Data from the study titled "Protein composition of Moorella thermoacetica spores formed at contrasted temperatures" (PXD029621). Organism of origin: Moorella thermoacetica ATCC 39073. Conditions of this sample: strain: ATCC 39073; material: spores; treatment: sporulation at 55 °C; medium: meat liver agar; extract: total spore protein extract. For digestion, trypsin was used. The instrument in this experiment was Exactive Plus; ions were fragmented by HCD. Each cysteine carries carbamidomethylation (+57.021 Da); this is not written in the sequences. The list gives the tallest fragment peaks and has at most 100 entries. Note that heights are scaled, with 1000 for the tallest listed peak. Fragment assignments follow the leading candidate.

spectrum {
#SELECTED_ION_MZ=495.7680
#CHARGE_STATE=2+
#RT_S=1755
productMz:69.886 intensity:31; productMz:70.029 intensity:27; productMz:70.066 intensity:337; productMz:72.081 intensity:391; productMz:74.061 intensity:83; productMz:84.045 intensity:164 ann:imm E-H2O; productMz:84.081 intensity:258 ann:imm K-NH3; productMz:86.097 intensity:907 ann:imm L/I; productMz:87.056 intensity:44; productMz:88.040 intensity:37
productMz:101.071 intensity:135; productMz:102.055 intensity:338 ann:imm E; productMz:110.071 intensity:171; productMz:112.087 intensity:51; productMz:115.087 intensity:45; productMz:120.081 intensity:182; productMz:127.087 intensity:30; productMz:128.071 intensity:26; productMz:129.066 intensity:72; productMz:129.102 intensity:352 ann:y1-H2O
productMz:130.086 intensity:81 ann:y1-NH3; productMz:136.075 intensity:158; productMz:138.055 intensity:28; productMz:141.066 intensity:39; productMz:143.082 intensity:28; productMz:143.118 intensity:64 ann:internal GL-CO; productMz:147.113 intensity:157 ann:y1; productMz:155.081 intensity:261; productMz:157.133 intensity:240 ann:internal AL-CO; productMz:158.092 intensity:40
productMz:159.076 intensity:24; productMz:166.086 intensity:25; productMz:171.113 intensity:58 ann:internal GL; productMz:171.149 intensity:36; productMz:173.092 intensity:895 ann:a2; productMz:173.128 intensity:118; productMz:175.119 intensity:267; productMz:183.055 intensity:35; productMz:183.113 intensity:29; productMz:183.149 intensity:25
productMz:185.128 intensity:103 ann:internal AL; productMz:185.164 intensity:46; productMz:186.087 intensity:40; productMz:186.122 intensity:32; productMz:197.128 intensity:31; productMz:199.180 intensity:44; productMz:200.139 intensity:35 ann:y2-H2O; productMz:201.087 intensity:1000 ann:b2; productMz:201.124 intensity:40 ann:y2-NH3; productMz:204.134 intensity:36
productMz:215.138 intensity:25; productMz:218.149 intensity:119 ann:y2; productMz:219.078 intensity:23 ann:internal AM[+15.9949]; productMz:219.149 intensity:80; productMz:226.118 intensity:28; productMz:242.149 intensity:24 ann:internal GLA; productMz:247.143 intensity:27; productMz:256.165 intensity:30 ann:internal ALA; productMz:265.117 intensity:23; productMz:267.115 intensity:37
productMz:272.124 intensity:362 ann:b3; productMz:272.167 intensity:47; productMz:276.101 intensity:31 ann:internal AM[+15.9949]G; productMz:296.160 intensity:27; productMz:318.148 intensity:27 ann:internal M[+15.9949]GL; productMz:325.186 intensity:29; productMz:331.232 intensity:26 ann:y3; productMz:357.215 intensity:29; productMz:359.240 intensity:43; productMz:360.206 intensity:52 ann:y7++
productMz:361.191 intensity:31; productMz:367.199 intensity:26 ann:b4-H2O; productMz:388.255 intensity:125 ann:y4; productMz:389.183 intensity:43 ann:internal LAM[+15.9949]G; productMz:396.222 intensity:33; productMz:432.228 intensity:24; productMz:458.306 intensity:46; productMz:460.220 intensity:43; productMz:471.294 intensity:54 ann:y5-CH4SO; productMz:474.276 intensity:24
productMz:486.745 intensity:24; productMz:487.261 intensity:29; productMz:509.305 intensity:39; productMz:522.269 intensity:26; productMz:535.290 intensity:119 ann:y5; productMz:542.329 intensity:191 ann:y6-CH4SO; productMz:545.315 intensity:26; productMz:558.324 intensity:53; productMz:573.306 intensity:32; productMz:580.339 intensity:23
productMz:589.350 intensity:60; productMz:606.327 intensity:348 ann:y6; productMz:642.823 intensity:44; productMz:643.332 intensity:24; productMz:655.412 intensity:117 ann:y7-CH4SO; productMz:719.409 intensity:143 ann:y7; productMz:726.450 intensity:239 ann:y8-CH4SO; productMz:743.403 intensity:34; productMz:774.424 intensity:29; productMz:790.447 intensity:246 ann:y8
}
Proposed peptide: AEALAM[+15.9949]GLAK (0.99)
Modifications: oxidation on M6
Chemical formula: C42H75N11O14S
Monoisotopic mass: 989.5216 Da
Intensity explained: 64%
Cleavages seen: 8 of 9
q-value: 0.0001
Precursor neutral mass: 989.521 Da
Order not fixed by the main ion series: A1-E2